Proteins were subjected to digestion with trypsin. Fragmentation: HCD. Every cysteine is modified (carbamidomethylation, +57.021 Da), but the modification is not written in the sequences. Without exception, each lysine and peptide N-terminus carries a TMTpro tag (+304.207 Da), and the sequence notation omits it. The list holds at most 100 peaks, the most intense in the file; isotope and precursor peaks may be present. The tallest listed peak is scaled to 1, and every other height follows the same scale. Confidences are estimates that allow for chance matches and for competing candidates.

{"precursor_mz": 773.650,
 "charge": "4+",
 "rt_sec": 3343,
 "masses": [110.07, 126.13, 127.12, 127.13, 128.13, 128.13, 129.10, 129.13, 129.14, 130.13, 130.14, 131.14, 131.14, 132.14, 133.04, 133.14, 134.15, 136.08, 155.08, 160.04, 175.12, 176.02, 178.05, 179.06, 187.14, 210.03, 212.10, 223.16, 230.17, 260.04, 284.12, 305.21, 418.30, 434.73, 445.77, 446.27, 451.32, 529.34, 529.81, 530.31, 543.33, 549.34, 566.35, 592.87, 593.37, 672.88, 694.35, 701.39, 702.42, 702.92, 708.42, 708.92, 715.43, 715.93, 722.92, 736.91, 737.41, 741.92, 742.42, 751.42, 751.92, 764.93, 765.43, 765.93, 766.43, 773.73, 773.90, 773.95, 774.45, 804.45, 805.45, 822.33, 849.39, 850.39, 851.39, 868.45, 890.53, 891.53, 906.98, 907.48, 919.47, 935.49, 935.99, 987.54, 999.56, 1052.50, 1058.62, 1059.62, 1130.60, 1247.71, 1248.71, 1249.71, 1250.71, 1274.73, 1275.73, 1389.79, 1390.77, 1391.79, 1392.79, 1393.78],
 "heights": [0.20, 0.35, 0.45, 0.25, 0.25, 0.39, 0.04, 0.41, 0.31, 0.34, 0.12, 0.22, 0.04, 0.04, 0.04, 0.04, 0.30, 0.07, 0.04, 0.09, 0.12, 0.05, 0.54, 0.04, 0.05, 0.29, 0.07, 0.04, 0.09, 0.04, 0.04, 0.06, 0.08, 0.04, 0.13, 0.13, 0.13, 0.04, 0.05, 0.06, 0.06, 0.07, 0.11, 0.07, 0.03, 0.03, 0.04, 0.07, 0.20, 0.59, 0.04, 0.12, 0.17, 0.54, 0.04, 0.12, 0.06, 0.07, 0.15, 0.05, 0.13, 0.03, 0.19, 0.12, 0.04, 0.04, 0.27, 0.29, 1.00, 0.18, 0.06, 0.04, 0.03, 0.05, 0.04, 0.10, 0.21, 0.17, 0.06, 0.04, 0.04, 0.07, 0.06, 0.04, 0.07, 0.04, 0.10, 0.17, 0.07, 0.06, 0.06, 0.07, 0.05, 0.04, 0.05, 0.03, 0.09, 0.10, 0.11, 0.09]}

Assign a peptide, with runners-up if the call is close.
  QKGYVCGAGPGEGPAADPLHQAM(ox)R (confidence 99%)

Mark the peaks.
reporter 127.12 | reporter 129.13 | reporter 128.13 | reporter 126.13 | reporter 130.13 | reporter 129.14 | reporter 134.15 | reporter 127.13 | reporter 128.13 | reporter 131.14 | imm H 110.07 | b9++ 765.43 | y7-CH4SO 804.45 | b8++ 736.91 | y1 175.12 | reporter 130.14 | b9++ isotope 765.93 | y7 868.45 | b5++ 592.87 | b13++ 935.49 | b7++ 701.39 | imm Y 136.08 | b4++ 543.33 | y7-CH4SO isotope 805.45 | b13++ isotope 935.99 | tag ion 305.21 | b8++ isotope 737.41 | b12++ 906.98 | reporter 132.14 | y7++ 434.73 | reporter 131.14 | y8-CH4SO 919.47 | b12++ isotope 907.48 | imm C(cam) 133.04 | reporter 133.14 | b9++ 2nd isotope 766.43 | b6++ 672.88 | b5++ isotope 593.37

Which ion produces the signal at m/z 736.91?
It is b8++ at m/z 736.91: the first 8 residues (QKGYVCGA), charge 2+.

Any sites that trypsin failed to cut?
1 altogether: after K2.

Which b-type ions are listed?
b4, b5, b6, b7, b8, b9, b12 and b13.

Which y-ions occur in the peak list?
y1 and y7.